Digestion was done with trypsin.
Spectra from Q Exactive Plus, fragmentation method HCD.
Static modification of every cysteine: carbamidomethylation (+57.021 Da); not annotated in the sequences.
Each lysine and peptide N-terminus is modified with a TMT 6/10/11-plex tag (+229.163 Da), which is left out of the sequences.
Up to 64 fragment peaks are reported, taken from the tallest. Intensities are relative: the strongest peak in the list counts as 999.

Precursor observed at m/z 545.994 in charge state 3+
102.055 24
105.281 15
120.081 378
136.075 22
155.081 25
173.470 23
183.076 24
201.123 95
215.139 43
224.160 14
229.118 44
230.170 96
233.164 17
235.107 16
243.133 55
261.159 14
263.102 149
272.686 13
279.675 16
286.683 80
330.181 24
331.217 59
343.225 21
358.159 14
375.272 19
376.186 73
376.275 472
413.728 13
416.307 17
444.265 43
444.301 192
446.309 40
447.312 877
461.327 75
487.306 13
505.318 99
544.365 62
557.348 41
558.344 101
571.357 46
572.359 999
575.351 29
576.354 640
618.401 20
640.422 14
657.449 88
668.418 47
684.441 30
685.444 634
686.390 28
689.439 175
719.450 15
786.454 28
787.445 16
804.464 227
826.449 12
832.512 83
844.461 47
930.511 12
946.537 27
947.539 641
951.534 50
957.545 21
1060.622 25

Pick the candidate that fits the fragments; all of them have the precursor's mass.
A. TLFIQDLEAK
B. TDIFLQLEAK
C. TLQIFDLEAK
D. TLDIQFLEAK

C fits best.

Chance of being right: 0.99
Peaks accounted for:
102.055 → immonium E
120.081 → immonium F
201.123 → int. DL-CO
215.139 → int. LE-CO
224.160 → y2²⁺
229.118 → int. DL
230.170 → whole tag
233.164 → int. IF-CO
235.107 → int. FD-CO
243.133 → int. LE
261.159 → int. IF
263.102 → int. FD
279.675 → y3-H2O²⁺
331.217 → b1
358.159 → int. DLE
376.186 → int. IFD
376.275 → y1
416.307 → a2
444.301 → b2
447.312 → y2
544.365 → a3
558.344 → y3-H2O
572.359 → b3
576.354 → y3
657.449 → a4
668.418 → b4-NH3
685.444 → b4
689.439 → y4
786.454 → y5-H2O
787.445 → y5-NH3
804.464 → y5
832.512 → b5
930.511 → b6-NH3
947.539 → b6
951.534 → y6
1060.622 → b7